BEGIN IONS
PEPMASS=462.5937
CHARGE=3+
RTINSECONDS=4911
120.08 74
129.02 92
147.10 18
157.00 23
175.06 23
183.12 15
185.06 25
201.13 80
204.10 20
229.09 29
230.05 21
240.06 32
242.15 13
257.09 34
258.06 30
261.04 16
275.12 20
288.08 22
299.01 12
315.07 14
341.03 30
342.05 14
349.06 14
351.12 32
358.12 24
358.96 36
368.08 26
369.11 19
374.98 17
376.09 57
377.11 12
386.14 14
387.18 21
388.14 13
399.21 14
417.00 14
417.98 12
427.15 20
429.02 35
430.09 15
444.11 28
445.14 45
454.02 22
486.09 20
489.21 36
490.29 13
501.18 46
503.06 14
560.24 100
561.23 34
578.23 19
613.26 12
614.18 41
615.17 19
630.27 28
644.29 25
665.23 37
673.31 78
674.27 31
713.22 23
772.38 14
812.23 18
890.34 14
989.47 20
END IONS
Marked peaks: y1 at 147.10 | y2 at 275.12 | y3 at 376.09 | y4 at 489.21 | y5 at 560.24 | y6 at 673.31 | y7 at 772.38 | y7^2+ at 387.18 | b2 at 229.09 | b3 at 358.12 | b4 at 486.09 | b5 at 614.18 | b6 at 713.22 | y1-18 at 129.02 | y2-18 at 257.09 | a2 at 201.13 | y3 13C at 377.11 | y4 13C at 490.29 | y5 13C at 561.23 | b5 13C at 615.17 | y6 13C at 674.27
Peptide matches: {"DLEQQVLALTQK": 0.99}
Bond coverage: 10 of 11
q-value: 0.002
Taxon: Exaiptasia diaphana

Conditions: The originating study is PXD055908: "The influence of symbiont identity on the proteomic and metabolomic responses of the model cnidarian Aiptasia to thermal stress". The sample comes from Exaiptasia diaphana. The protein sample was treated with trypsin for digestion. How were the spectra acquired? On Orbitrap Fusion Lumos, using HCD. MS2 resolution: low (0.5 m/z tolerance).